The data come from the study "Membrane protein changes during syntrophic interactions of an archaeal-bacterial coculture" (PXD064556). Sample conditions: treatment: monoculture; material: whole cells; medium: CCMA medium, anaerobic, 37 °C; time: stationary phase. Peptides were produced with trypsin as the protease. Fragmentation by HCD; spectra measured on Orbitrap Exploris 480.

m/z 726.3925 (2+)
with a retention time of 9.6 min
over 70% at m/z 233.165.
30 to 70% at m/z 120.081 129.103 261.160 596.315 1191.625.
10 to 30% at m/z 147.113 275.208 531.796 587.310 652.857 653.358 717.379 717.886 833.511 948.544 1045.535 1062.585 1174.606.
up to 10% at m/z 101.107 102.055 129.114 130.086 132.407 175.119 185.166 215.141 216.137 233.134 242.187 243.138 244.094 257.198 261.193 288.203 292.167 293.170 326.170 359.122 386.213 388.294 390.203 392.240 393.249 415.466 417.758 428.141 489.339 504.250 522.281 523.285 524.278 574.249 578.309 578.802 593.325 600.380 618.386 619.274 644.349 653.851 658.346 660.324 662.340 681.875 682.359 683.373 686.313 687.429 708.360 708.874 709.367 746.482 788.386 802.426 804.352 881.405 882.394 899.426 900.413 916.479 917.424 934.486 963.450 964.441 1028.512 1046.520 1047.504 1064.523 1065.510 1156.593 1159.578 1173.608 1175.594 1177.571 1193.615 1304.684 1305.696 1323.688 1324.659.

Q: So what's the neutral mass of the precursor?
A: 1450.770 Da; that is (m/z − 1.00728) times 2.

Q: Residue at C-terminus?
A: Lysine [K].

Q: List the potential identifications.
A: FIENDSKETLKK, probability 0.99

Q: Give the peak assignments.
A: 101.107 Imm-K; 102.055 Imm-E; 120.081 Imm-F; 129.103 y1-H2O; 130.086 y1-NH3; 147.113 y1; 215.141 internal-TL; 216.137 internal-SK; 233.165 a2; 242.187 internal-LK; 244.094 internal-EN; 257.198 y2-H2O; 261.160 b2; 275.208 y2; 359.122 internal-END; 388.294 y3; 390.203 b3; 489.339 y4; 504.250 b4; 523.285 y9-NH3++; 531.796 y9++; 587.310 y10-H2O++; 596.315 y10++; 600.380 y5-H2O; 618.386 y5; 619.274 b5; 644.349 y11-NH3++; 652.857 y11++; 653.358 y11++ 13C; 717.379 prec-H2O++; 717.886 prec-NH3++; 746.482 y6; 833.511 y7; 948.544 y8; 963.450 b8; 1045.535 y9-NH3; 1062.585 y9; 1159.578 b10-H2O; 1173.608 y10-H2O; 1174.606 y10-NH3; 1177.571 b10; 1191.625 y10

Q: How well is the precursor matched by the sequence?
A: m/z calculated: 726.3907. Resulting error: +2.5 ppm.

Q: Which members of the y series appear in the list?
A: y1, y2, y3, y4, y5, y6, y7, y8, y9, y10 and y11.